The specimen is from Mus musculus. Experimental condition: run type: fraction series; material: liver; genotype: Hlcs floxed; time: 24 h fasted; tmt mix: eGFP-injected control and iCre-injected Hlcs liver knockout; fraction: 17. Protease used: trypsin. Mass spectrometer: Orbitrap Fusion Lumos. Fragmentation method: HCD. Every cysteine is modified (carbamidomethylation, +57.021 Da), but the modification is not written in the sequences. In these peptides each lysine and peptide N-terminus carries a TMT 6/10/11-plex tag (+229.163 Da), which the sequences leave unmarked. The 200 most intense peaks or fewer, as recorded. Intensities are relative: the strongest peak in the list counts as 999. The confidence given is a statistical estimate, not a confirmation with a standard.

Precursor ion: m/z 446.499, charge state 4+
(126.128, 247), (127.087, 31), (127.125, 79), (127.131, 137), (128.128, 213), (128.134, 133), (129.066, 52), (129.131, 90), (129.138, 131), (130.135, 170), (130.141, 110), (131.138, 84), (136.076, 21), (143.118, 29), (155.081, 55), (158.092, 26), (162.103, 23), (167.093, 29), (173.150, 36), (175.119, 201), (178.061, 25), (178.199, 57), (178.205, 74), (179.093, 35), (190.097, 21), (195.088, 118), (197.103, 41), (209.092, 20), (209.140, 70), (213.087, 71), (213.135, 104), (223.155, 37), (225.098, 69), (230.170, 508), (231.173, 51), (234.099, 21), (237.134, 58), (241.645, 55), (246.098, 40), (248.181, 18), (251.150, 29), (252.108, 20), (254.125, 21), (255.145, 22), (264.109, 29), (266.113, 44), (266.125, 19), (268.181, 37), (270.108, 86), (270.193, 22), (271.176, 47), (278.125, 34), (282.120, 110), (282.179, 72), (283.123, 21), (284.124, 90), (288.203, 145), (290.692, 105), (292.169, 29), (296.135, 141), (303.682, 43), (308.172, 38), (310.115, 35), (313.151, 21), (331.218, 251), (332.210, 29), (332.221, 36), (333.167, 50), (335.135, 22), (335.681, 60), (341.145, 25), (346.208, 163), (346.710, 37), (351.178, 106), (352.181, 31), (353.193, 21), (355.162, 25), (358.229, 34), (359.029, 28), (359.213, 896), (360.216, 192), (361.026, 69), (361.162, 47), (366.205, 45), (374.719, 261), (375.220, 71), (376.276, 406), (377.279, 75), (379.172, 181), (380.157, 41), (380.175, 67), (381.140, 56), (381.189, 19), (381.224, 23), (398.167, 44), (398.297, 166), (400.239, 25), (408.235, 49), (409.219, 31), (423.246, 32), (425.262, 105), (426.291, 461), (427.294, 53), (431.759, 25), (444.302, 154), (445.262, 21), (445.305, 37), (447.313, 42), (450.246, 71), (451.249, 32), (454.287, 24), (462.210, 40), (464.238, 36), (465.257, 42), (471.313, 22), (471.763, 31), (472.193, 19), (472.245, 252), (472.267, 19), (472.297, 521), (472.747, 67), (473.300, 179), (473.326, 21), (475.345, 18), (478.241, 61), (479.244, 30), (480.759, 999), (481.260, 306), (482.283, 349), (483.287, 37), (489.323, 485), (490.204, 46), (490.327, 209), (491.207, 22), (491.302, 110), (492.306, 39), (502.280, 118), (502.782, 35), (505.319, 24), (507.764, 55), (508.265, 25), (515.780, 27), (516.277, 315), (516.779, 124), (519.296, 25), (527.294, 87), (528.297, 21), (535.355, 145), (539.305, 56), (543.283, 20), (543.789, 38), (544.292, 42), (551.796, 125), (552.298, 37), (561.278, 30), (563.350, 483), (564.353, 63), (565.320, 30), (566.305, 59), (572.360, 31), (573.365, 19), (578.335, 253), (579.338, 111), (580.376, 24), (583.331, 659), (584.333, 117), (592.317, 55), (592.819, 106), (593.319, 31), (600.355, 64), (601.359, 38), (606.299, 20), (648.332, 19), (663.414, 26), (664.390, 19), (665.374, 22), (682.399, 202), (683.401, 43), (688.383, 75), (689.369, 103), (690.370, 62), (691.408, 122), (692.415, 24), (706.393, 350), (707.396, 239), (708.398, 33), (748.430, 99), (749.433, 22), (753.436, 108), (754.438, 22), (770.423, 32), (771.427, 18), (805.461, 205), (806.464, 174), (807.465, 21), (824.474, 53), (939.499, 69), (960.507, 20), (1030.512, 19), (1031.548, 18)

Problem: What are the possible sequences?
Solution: ELQPGSHVQSDK
Reliability: 99%
Other candidates: none in contention

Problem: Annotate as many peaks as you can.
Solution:
y1 376.28
y2 491.30
y3 578.34
y4 706.39
y5 805.46
y6++ 471.76
y8++ 543.79
y9++ 592.32
b1 359.21
b2 472.30
b3 600.36
y4-H2O 688.38
y4-NH3 689.37
b2-H2O 454.29
b3-NH3 583.33
b7-H2O 960.51
b7-H2O++ 480.76
a1 331.22
a2 444.30
a3 572.36
int(GSH-H2O) 264.11
int(GSH) 282.12
int(PGSH) 379.17
int(GSHV) 381.19
int(PGSHV) 478.24
int(PGSHVQ) 606.30
cleaved tag 230.17
reporter 126.13
reporter 127.13
reporter 127.13
reporter 128.13
reporter 128.13
reporter 129.13
reporter 129.14
reporter 130.14
reporter 130.14
reporter 131.14
cleaved tag isotope 231.17
int(GSH) isotope 283.12
a1 isotope 332.22
b1 isotope 360.22
y1 isotope 377.28
int(PGSH) isotope 380.18
a2 isotope 445.31
y6++ isotope 472.27
b2 isotope 473.30
int(PGSHV) isotope 479.24
b7-H2O++ isotope 481.26
y2 isotope 492.31
y8++ isotope 544.29
a3 isotope 573.37
y3 isotope 579.34
b3-NH3 isotope 584.33
b3 isotope 601.36
y4-NH3 isotope 690.37
y4 isotope 707.40
y4 2nd isotope 708.40
y5 isotope 806.46
y5 2nd isotope 807.47

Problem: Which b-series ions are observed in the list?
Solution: b1, b2 and b3.

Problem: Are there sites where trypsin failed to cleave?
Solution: No missed cleavages.

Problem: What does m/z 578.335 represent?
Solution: The ion y3 gives the peak at m/z 578.335; it corresponds to the last 3 residues (SDK), charge 1+.

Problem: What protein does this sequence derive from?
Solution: Choline dehydrogenase, mitochondrial (Chdh, Q8BJ64), residues 487 to 498.